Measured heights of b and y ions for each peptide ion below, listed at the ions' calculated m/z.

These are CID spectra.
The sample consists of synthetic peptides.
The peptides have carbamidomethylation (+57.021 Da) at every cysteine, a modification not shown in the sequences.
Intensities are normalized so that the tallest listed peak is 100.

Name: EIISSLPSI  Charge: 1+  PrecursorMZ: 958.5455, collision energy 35
316.187(12) y3
356.218(6) b3
429.271(8) y4
443.250(6) b4
530.282(30) b5
603.335(9) y6
643.366(100) b6
716.419(11) y7
740.419(2) b7
827.451(8) b8

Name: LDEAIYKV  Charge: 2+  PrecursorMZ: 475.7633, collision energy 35
229.118(54) b2
246.181(20) y2
358.161(20) b3
361.708(2) y6++
409.245(69) y3
417.224(100) b7++
429.198(37) b4
522.329(45) y4
542.282(56) b5
593.366(43) y5
705.345(68) b6
722.408(80) y6
833.440(64) b7
837.435(19) y7

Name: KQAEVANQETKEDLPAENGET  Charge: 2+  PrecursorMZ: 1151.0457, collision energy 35
457.241(2) b4
549.215(1) y5
556.309(5) b5
627.346(5) b6
717.305(67) y7
741.389(4) b7
792.897(2) b14++
830.389(32) y8
841.423(1) b15++
869.448(6) b8
876.942(4) b16++
941.463(22) b17++
945.416(2) y9
998.490(25) b9
1026.995(9) b19++
1074.459(7) y10
1086.998(4) y20++
1091.517(48) b20++
1099.538(7) b10
1202.554(6) y11
1227.633(13) b11
1303.601(12) y12
1356.675(7) b12
1432.644(5) y13
1471.702(45) b13
1560.702(2) y14
1584.786(100) b14
1674.745(8) y15
1681.839(2) b15
1745.782(10) y16
1752.876(5) b16
1844.851(3) y17
1881.919(2) b17
1973.893(1) y18

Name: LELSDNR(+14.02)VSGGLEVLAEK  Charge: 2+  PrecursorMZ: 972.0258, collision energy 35
276.155(3) y2
347.193(19) y3
356.218(3) b3
443.250(2) b4
460.277(24) y4
514.772(3) b9++
543.283(3) b10++
558.277(5) b5
559.345(18) y5
571.794(5) b11++
628.336(8) b12++
636.370(9) y12++
672.320(5) b6
688.388(9) y6
692.857(24) b13++
693.391(100) y13++
742.391(22) b14++
750.904(7) y14++
794.420(6) y15++
798.933(6) b15++
801.472(4) y7
834.452(6) b16++
842.437(20) b7
850.963(65) y16++
858.493(6) y8
898.973(9) b17++
915.515(18) y9
941.505(23) b8
1002.547(21) y10
1028.537(14) b9
1085.559(6) b10
1101.615(13) y11
1142.580(20) b11
1255.664(19) b12
1271.732(4) y12
1384.707(50) b13
1385.775(21) y13
1483.775(53) b14
1500.802(3) y14
1587.834(1) y15
1596.859(48) b15
1667.896(32) b16
1796.939(22) b17

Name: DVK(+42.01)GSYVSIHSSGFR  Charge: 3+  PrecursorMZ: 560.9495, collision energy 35
215.103(7) b2
345.670(2) y6++
385.208(26) b3
442.230(1) b4
445.728(5) y8++
466.241(1) y4
495.262(3) y9++
529.262(2) b5
553.273(2) y5
576.793(4) y10++
620.309(8) y11++
648.820(100) y12++
690.332(3) y6
733.873(99) y13++
890.448(1) y8

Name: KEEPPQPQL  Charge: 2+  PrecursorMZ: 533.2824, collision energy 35
242.624(1) b4++
357.213(93) y3
387.187(28) b3
467.735(30) b8++
484.240(3) b4
485.272(2) y4
581.293(1) b5
582.325(4) y5
679.377(40) y6
709.352(100) b6
808.420(2) y7
934.463(2) b8

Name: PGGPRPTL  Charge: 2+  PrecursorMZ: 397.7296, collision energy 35
132.102(6) y1
155.081(20) b2
212.103(10) b3
233.150(7) y2
243.655(2) y4++
281.658(100) b6++
292.182(2) y5++
309.156(1) b4
320.692(3) y6++
330.202(16) y3
332.182(35) b7++
349.203(7) y7++
465.257(31) b5
486.303(49) y4
562.310(2) b6
583.356(23) y5
640.378(54) y6
663.357(16) b7
697.399(85) y7

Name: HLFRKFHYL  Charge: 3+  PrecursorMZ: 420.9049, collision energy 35
132.102(15) y1
199.613(10) b3++
216.616(8) y3++
251.150(11) b2
277.664(10) b4++
290.150(3) y4++
295.165(18) y2
341.711(16) b5++
354.197(15) y5++
398.219(48) b3
415.245(100) b6++
432.224(2) y3
483.775(69) b7++
505.782(26) y7++
554.320(3) b4
562.324(18) y8++
565.306(52) b8++
579.293(7) y4
707.388(3) y5
829.483(2) b6

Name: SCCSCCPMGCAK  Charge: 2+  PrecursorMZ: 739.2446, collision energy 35
218.150(2) y2
248.070(6) b2
378.181(6) y3
408.101(9) b3
435.202(33) y4
495.133(4) b4
566.242(3) y5
615.713(35) y10++
655.163(10) b5
663.295(100) y6
695.729(8) y11++
815.194(24) b6
823.326(54) y7
983.357(26) y8
1043.287(23) b8
1070.389(33) y9
1100.309(4) b9
1230.419(36) y10
1260.339(11) b10
1331.376(13) b11

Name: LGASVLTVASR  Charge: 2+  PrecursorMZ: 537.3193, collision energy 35
171.113(3) b2
175.119(3) y1
242.150(4) b3
262.151(10) y2
329.182(4) b4
333.188(21) y3
428.250(22) b5
432.257(23) y4
452.267(15) y9++
533.304(14) y5
642.382(6) b7
646.388(100) y6
741.451(5) b8
745.457(20) y7
812.488(4) b9
832.489(18) y8
903.526(7) y9
960.547(5) y10

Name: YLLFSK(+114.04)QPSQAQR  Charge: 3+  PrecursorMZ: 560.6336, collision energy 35
175.119(1) y1
277.155(33) b2
295.156(1) y5++
303.178(1) y2
343.683(26) y6++
374.215(5) y3
390.239(12) b3
407.712(4) y7++
497.771(9) b7++
502.273(5) y4
528.781(15) y8++
537.307(8) b4
546.298(4) b8++
572.297(21) y9++
589.305(6) y5
624.339(4) b5
645.831(53) y10++
653.843(1) b10++
686.358(33) y6
689.362(2) b11++
702.373(100) y11++
753.391(1) b12++
758.915(5) y12++
814.417(3) y7
866.477(3) b6
994.536(8) b7

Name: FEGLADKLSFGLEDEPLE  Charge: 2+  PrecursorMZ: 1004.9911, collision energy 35
334.140(5) b3
358.197(75) y3
447.224(7) b4
481.253(2) b9++
487.240(13) y4
518.261(6) b5
554.787(4) b10++
583.298(4) b11++
602.267(17) y5
633.288(9) b6
639.840(3) b12++
688.851(4) y12++
704.361(4) b13++
731.309(39) y6
746.364(3) y13++
761.383(21) b7
781.883(6) y14++
826.396(9) b15++
838.425(9) y15++
844.393(19) y7
866.936(24) y16++
874.467(95) b8
901.415(82) y8
931.457(59) y17++
961.499(93) b9
1048.483(62) y9
1108.567(86) b10
1135.515(55) y10
1165.589(14) b11
1248.599(14) y11
1278.673(83) b12
1376.694(18) y12
1407.715(30) b13
1491.721(15) y13
1522.742(17) b14
1562.758(14) y14
1651.785(100) b15
1732.864(1) y16
1748.838(2) b16